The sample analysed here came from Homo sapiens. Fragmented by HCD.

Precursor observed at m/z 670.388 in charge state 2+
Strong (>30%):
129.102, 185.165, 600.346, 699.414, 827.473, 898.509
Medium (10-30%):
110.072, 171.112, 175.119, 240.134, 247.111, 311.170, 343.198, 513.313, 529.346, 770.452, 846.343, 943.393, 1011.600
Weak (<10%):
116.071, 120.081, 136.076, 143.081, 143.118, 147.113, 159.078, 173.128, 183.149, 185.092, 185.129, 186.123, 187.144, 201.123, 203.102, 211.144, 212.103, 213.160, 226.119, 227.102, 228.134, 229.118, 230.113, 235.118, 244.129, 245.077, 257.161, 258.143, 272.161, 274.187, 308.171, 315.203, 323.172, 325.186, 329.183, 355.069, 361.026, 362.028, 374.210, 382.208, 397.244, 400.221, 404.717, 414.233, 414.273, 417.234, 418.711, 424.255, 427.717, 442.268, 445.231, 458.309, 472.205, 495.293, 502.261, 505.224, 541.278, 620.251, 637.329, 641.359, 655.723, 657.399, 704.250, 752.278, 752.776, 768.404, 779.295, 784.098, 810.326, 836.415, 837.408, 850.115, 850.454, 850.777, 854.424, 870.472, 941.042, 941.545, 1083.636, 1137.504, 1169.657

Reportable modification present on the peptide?
No, nothing to report.

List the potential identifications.
VASALAGAVSPGALR [very strong]

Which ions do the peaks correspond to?
827.473 [b10] | 898.509 [y10] | 600.346 [y6] | 699.414 [y7] | 513.313 [b6] | 1011.600 [y11] | 770.452 [y8] | 311.170 [b4-H2O] | 175.119 [y1] | 343.198 [internal-ASAL] | 240.134 [b3-H2O] | 171.112 [b2] | 329.183 [b4] | 442.268 [b5] | 258.143 [b3] | 424.255 [b5-H2O] | 414.233 [y9++] | 143.118 [a2] | 1169.657 [y13] | 272.161 [internal-SAL] | 414.273 [a5] | 212.103 [internal-ASA-H2O] | 226.119 [internal-PGA] | 230.113 [internal-ASA] | 495.293 [b6-H2O] | 228.134 [internal-GAV] | 185.129 [internal-AL] | 159.078 [internal-AS] | 641.359 [b8] | 185.092 [internal-SP]

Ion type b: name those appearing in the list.
b2, b3, b4, b5, b6, b8 and b10.

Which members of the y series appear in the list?
y1, y6, y7, y8, y9, y10, y11 and y13.

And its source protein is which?
F-box only protein 42 (FBXO42, Q6P3S6), residues 543 to 557.

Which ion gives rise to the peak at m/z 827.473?
m/z 827.473 is assigned as b10, that is, the first 10 residues (VASALAGAVS), charge 1+.